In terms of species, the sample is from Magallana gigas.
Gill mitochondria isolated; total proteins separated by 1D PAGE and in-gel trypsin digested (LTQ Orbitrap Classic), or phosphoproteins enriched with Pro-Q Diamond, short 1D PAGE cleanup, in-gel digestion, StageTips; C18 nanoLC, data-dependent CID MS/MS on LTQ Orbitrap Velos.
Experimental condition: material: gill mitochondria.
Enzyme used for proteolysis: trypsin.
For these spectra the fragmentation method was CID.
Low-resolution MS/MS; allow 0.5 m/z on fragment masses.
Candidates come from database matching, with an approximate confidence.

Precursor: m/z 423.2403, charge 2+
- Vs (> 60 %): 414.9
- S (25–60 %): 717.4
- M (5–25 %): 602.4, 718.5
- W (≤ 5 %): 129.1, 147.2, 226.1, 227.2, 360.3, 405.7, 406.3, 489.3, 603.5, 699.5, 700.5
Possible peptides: none found